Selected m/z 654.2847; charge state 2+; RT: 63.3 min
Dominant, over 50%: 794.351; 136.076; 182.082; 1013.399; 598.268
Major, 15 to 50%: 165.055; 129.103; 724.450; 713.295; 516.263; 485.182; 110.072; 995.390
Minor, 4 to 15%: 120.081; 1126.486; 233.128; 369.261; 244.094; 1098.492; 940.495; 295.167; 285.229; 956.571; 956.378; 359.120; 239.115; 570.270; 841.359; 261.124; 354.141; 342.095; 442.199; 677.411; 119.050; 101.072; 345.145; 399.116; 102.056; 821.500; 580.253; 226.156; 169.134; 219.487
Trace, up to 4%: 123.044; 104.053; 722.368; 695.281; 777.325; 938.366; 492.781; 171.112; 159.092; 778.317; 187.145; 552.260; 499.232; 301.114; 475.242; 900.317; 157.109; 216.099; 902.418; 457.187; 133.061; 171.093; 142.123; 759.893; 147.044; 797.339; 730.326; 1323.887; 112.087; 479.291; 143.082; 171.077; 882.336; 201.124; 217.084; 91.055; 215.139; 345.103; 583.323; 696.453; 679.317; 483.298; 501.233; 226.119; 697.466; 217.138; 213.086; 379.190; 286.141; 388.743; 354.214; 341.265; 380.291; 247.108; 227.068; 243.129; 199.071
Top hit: HTDMIDQDGLY 0.99
Chemical formula: C55H82N14O21S | Theoretical neutral mass: 1306.5500 Da | Error: +3.7 ppm | Share of listed intensity explained: 52% | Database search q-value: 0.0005 | Source protein: Prenylcysteine oxidase 1 (PCYOX1, Q9UHG3) | Residues: 488-498 | Neutral mass: 1306.555 Da | Order taken from the database: H1-T2
What each peak is:
* 182.082 = y(1)+
* 295.167 = y(2)+
* 239.115 = b(2)+
* 354.141 = b(3)+
* 485.182 = b(4)+
* 598.268 = b(5)+
* 713.295 = b(6)+
* 841.359 = b(7)+
* 956.378 = b(8)+
* 1013.399 = b(9)+
* 1126.486 = b(10)+
* 580.253 = b(5)-H2O+
* 695.281 = b(6)-H2O+
* 938.366 = b(8)-H2O+
* 995.390 = b(9)-H2O+
* 457.187 = a(4)+
* 570.270 = a(5)+
* 1098.492 = a(10)+
* 171.112 = internal-GL
* 199.071 = internal-TD-H2O
* 216.099 = internal-DQ-CO
* 217.084 = internal-TD
* 244.094 = internal-DQ
* 286.141 = internal-DGL
* 301.114 = internal-QDG
* 359.120 = internal-DQD
* 101.072 = imm(Q)
* 104.053 = imm(M)
* 110.072 = imm(H)
* 136.076 = imm(Y)

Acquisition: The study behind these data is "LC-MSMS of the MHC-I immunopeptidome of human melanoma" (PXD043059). The sample analysed here came from Homo sapiens. Experimental condition: extract: MHC class I immunoprecipitated peptides. No protease was used to prepare these peptides. Measured on orbitrap.